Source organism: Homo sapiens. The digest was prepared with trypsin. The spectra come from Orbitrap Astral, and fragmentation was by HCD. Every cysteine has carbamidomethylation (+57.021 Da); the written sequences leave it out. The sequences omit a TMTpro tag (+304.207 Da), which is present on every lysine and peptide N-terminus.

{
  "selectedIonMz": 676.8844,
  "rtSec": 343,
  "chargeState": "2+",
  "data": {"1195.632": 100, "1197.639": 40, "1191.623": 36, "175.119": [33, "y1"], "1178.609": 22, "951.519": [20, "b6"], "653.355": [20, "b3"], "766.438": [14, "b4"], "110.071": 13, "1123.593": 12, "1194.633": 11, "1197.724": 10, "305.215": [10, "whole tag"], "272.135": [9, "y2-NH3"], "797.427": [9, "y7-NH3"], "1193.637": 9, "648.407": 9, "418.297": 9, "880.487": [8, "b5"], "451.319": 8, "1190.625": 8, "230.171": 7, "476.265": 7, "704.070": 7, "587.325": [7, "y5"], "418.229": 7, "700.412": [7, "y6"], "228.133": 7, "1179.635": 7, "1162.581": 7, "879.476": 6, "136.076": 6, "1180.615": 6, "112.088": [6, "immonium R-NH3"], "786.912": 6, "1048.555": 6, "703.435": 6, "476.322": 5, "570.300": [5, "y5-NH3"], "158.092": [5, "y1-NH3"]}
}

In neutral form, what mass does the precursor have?
It is 1351.754 Da, since (m/z − 1.00728) × 2 gives that value.

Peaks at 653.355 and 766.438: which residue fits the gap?
Gap: 113.083 | Match: leucine or isoleucine (L/I) | Residue mass: 113.084

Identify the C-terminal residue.
Arginine, i.e. R.

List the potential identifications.
* SFNLNAINR [confident, 99%]

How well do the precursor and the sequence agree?
+0.7 ppm, based on a calculated m/z of 676.8839.